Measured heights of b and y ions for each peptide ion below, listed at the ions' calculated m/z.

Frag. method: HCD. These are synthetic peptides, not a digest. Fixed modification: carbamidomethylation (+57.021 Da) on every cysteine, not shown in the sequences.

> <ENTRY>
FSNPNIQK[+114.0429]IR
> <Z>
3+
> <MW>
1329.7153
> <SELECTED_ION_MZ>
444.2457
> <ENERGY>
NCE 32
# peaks
175.119/60 (y1)
235.108/17 (b2)
288.203/41 (y2)
349.151/11 (b3)
446.203/7 (b4)
491.793/50 (y7 2+)
530.341/74 (y3)
560.246/14 (b5)
658.399/100 (y4)
771.484/35 (y5)
885.526/33 (y6)
982.579/23 (y7)

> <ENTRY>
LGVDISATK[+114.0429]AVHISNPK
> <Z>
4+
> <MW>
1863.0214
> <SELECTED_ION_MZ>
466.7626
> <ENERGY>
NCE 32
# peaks
147.113/34 (y1)
171.113/25 (b2)
244.166/65 (y2)
270.181/8 (b3)
348.195/11 (y6 2+)
358.208/19 (y3)
385.208/50 (b4)
397.730/3 (y7 2+)
403.563/4 (y10 3+)
433.248/11 (y8 2+)
445.241/47 (y4)
498.292/8 (b5)
500.277/3 (b9 2+)
554.317/49 (y9 2+)
558.325/38 (y5)
573.313/8 (b16 3+)
585.324/9 (b6)
604.841/81 (y10 2+)
640.359/56 (y11 2+)
683.875/100 (y12 2+)
695.383/59 (y6)
740.418/19 (y13 2+)
794.452/30 (y7)
797.931/24 (y14 2+)
865.489/45 (y8)
1107.627/12 (y9)
1208.675/5 (y10)
1366.744/3 (y12)

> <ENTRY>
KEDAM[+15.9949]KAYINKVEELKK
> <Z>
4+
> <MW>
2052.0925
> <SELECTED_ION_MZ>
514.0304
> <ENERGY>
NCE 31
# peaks
147.113/100 (y1)
258.145/10 (b2)
275.208/35 (y2)
360.173/5 (b6 2+)
373.172/35 (b3)
373.226/35 (y6 2+)
388.292/25 (y3)
395.692/30 (b7 2+)
436.892/5 (b11 3+)
437.274/15 (y7 2+)
444.209/25 (b4)
445.594/10 (y11 3+)
469.915/20 (b12 3+)
477.223/15 (b8 2+)
488.292/10 (y12 3+)
517.334/30 (y4)
533.766/10 (b9 2+)
550.837/40 (y9 2+)
560.983/20 (y14 3+)
590.787/10 (b10 2+)
591.244/15 (b5)
632.369/75 (y10 2+)
636.336/25 (b16 3+)
642.340/40 (y16 3+)
646.377/90 (y5)
654.834/25 (b11 2+)
667.888/50 (y11 2+)
719.339/10 (b6)
731.935/10 (y12 2+)
745.445/40 (y6)
873.540/5 (y7)
889.953/10 (b15 2+)
987.583/10 (y8)

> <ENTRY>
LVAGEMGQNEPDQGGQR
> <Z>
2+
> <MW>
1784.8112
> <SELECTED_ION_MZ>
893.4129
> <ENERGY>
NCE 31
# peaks
175.119/8 (y1)
213.160/24 (b2)
284.197/4 (b3)
303.178/2 (y2)
341.218/3 (b4)
360.199/5 (y3)
417.220/15 (y4)
470.261/8 (b5)
545.279/33 (y5)
601.301/3 (b6)
658.786/2 (y12 2+)
660.306/4 (y6)
757.359/100 (y7)
786.381/2 (b8)
787.337/4 (y15 2+)
886.401/23 (y8)
1000.444/36 (y9)
1029.467/3 (b10)
1128.503/10 (y10)
1185.524/51 (y11)
1316.565/30 (y12)
1445.607/5 (y13)
1502.629/11 (y14)
1573.666/14 (y15)

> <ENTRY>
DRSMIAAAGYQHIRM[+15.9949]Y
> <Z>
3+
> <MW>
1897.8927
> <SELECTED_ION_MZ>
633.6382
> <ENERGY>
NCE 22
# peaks
485.218/50 (y3)
651.306/100 (b12 2+)
707.848/100 (b13 2+)
735.361/100 (y5)
873.425/50 (b9)

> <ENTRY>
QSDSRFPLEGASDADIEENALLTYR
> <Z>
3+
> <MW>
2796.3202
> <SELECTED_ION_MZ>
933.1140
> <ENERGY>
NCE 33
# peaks
175.119/29 (y1)
216.098/10 (b2)
331.125/9 (b3)
338.182/21 (y2)
439.230/44 (y3)
466.235/2 (b8 2+)
530.757/3 (b9 2+)
552.314/42 (y4)
559.267/8 (b10 2+)
574.258/13 (b5)
638.302/3 (b12 2+)
665.398/34 (y5)
695.815/4 (b13 2+)
721.326/14 (b6)
736.435/26 (y6)
788.847/4 (b15 2+)
850.478/50 (y7)
931.463/18 (b8)
979.521/60 (y8)
990.481/3 (y18 2+)
1060.506/32 (b9)
1108.563/100 (y9)
1117.527/12 (b10)
1188.564/15 (b11)
1190.593/2 (y21 2+)
1221.647/36 (y10)
1275.596/4 (b12)
1291.622/2 (y23 2+)
1336.674/33 (y11)
1390.623/14 (b13)
1407.711/16 (y12)
1522.738/7 (y13)
1576.687/13 (b15)
1609.770/7 (y14)
1737.829/3 (y16)

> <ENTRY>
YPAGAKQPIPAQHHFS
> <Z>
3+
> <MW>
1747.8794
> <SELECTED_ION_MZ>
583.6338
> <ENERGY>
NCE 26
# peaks
106.050/2 (y1)
253.118/3 (y2)
261.123/11 (b2)
332.160/4 (b3)
358.690/2 (b7 2+)
390.177/5 (y3)
407.216/31 (b8 2+)
412.196/37 (y7 2+)
460.219/4 (b5)
463.758/69 (b9 2+)
517.264/4 (y9 2+)
527.236/5 (y4)
588.314/5 (b6)
655.295/2 (y5)
680.362/2 (b13 2+)
680.860/2 (y12 2+)
709.370/5 (y13 2+)
716.373/9 (b7)
726.332/3 (y6)
744.889/16 (y14 2+)
748.891/2 (b14 2+)
793.415/8 (y15 2+)
823.385/100 (y7)
926.509/8 (b9)
1033.521/4 (y9)

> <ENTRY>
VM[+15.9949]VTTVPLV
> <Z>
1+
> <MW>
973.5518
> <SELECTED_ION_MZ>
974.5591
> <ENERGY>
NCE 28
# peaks
231.170/2 (y2)
247.111/76 (b2)
328.223/63 (y3)
346.180/100 (b3)
427.292/19 (y4)
447.227/47 (b4)
548.275/69 (b5)
647.343/56 (b6)

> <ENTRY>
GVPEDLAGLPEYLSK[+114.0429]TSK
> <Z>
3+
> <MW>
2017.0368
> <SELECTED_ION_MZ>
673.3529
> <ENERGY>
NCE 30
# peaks
147.113/5 (y1)
157.097/10 (b2)
234.145/4 (y2)
335.193/6 (y3)
389.227/3 (y6 2+)
470.759/6 (y7 2+)
577.330/9 (y4)
583.806/100 (y9 2+)
611.304/1 (b6)
640.348/2 (y10 2+)
664.362/48 (y5)
704.378/2 (y12 2+)
777.446/31 (y6)
818.433/2 (y14 2+)
852.446/1 (b9)
882.954/1 (y15 2+)
931.481/11 (y16 2+)
940.510/30 (y7)
1069.552/12 (y8)
1166.605/42 (y9)
1279.689/1 (y10)
1336.711/5 (y11)
1407.748/3 (y12)

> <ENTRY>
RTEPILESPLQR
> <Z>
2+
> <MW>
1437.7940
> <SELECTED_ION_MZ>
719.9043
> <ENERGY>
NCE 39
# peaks
175.119/100 (y1)
258.156/12 (b2)
303.178/12 (y2)
355.713/6 (b6 2+)
387.199/45 (b3)
416.262/12 (y3)
420.235/3 (b7 2+)
463.751/3 (b8 2+)
484.251/3 (b4)
513.314/22 (y4)
597.336/37 (b5)
600.346/54 (y5)
710.420/20 (b6)
729.389/16 (y6)
839.462/37 (b7)
842.473/24 (y7)
926.494/32 (b8)
955.557/9 (y8)
1052.610/74 (y9)
1136.631/17 (b10)
1181.652/13 (y10)
1264.690/13 (b11)
1282.700/21 (y11)

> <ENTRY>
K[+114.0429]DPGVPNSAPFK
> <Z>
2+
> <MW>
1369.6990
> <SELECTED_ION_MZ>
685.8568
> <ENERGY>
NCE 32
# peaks
147.113/8 (y1)
294.181/4 (y2)
358.172/35 (b2)
380.703/2 (y7 2+)
391.234/36 (y3)
455.225/2 (b3)
462.271/6 (y4)
507.274/11 (y10 2+)
512.246/2 (b4)
549.303/5 (y5)
611.315/19 (b5)
612.804/1 (b11 2+)
663.346/3 (y6)
760.399/85 (y7)
859.467/4 (y8)
916.489/9 (y9)
980.480/4 (b9)
1013.541/100 (y10)
1128.568/7 (y11)

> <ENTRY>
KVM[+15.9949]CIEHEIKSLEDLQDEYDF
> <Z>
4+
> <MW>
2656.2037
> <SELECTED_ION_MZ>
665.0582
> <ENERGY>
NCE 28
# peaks
166.086/100 (y1)
281.113/44 (y2)
375.206/4 (b3)
444.177/4 (y3)
457.715/4 (b7 2+)
522.236/8 (b8 2+)
576.948/4 (b14 3+)
578.778/4 (b9 2+)
614.643/7 (b15 3+)
642.826/2 (b10 2+)
648.321/6 (b5)
657.329/9 (b16 3+)
686.342/2 (b11 2+)
695.671/20 (b17 3+)
738.685/6 (b18 3+)
742.884/3 (b12 2+)
807.405/6 (b13 2+)
864.918/8 (b14 2+)
921.460/11 (b15 2+)
985.490/6 (b16 2+)
1005.452/4 (y16 2+)
1043.003/4 (b17 2+)
1107.525/4 (b18 2+)
1156.549/3 (b9)

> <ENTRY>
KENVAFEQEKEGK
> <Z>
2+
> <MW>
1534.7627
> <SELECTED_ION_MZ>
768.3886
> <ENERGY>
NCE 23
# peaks
147.113/2 (y1)
204.134/23 (y2)
258.145/5 (b2)
333.177/13 (y3)
372.188/4 (b3)
461.272/12 (y4)
471.256/16 (b4)
542.293/15 (b5)
590.314/3 (y5)
639.820/17 (y11 2+)
666.825/24 (b11 2+)
689.362/11 (b6)
695.336/15 (b12 2+)
704.341/100 (y12 2+)
718.373/9 (y6)
818.404/9 (b7)
847.416/11 (y7)
946.463/3 (b8)
994.484/24 (y8)
1065.521/29 (y9)
1075.505/12 (b9)
1164.589/8 (y10)
1203.600/12 (b10)
1278.632/11 (y11)
1332.643/10 (b11)
1389.664/4 (b12)

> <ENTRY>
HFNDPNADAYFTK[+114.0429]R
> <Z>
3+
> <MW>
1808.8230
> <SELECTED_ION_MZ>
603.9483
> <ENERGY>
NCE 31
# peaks
175.119/14 (y1)
285.135/8 (b2)
333.190/9 (y4 2+)
363.154/19 (b6 2+)
398.672/13 (b7 2+)
399.178/7 (b3)
414.722/8 (y5 2+)
417.257/10 (y2)
456.186/10 (b8 2+)
491.704/4 (b9 2+)
514.204/70 (b4)
518.305/57 (y3)
611.257/14 (b5)
665.373/100 (y4)
725.300/32 (b6)
796.337/7 (b7)
828.436/60 (y5)
899.473/37 (y6)
911.364/30 (b8)
982.401/38 (b9)
1014.500/27 (y7)
1085.537/8 (y8)
1145.465/8 (b10)